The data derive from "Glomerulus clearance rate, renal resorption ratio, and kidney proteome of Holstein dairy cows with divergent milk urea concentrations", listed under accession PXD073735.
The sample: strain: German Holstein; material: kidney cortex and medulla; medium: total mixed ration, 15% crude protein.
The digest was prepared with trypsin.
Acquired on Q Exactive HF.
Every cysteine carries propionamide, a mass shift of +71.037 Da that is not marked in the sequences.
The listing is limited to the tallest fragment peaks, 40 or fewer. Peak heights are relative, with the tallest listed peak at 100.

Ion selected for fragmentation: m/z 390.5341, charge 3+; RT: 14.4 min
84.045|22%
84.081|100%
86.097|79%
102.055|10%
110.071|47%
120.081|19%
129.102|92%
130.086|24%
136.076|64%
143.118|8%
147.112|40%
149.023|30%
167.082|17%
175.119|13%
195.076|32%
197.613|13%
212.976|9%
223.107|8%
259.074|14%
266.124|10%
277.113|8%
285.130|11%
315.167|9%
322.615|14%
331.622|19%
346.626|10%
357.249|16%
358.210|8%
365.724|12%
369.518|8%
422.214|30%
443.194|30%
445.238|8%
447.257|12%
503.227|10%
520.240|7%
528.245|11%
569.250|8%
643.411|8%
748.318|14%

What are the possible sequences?
EM[+15.9949]YSASKPLK (0.99)

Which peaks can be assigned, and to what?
[(147.112, "y1"), (357.249, "y3"), (643.411, "y6"), (365.724, "y7^2"), (447.257, "y8^2"), (129.102, "y1-H2O"), (130.086, "y1-NH3"), (259.074, "b2-H2O"), (102.055, "a1"), (84.045, "immonium E-H2O"), (84.081, "immonium K-NH3"), (86.097, "immonium L/I"), (136.076, "immonium Y")]

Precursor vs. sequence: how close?
The mass error is +0.6 ppm, as the calculated m/z is 390.5339.